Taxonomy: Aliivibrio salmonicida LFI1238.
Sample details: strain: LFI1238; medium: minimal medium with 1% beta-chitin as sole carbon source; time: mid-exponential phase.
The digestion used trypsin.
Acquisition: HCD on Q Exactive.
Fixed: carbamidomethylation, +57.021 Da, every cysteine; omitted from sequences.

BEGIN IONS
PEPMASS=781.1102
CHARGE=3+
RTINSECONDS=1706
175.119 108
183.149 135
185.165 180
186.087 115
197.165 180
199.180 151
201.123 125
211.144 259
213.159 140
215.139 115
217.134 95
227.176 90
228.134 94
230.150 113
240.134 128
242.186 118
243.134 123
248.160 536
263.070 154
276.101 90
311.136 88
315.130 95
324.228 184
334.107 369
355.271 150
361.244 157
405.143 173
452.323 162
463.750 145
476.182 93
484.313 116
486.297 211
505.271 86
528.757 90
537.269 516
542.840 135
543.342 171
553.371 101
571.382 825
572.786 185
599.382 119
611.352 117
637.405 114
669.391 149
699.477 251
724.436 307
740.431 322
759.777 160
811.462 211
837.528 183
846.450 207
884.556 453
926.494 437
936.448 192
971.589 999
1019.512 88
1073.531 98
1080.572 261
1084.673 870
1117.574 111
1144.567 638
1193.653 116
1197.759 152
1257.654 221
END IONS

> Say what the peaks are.
m/z 183.149: PL-CO internal
m/z 186.087: NA internal
m/z 199.180: LL-CO internal
m/z 201.123: IS internal
m/z 211.144: PL internal
m/z 215.139: IT internal
m/z 227.176: LL internal
m/z 230.150: y(2)-H2O
m/z 242.186: b(2)
m/z 243.134: LE internal
m/z 248.160: y(2)
m/z 263.070: DM(ox) internal
m/z 315.130: ENA internal
m/z 324.228: PLI internal
m/z 334.107: ADM(ox) internal
m/z 355.271: b(3)
m/z 361.244: y(3)
m/z 405.143: AADM(ox) internal
m/z 452.323: KPLI internal
m/z 463.750: b(9)(2+)
m/z 484.313: b(4)
m/z 486.297: y(9)(2+)
m/z 528.757: b(10)-NH3(2+)
m/z 537.269: b(10)(2+)
m/z 542.840: y(10)(2+)
m/z 543.342: y(10)(2+) isotope
m/z 553.371: y(5)-H2O
m/z 571.382: y(5)
m/z 572.786: b(11)(2+)
m/z 599.382: y(11)(2+)
m/z 669.391: b(6)
m/z 699.477: y(6)
m/z 740.431: b(7)
m/z 759.777: precursor-CH4SO(3+)
m/z 811.462: b(8)
m/z 884.556: y(8)
m/z 926.494: b(9)
m/z 971.589: y(9)
m/z 1073.531: b(10)
m/z 1080.572: b(11)-CH4SO
m/z 1084.673: y(10)
m/z 1144.567: b(11)
m/z 1193.653: b(12)-CH4SO
m/z 1197.759: y(11)
m/z 1257.654: b(12)

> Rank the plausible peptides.
KLLENAAADM(ox)AIISGQKPLITK
Posterior probability: 99%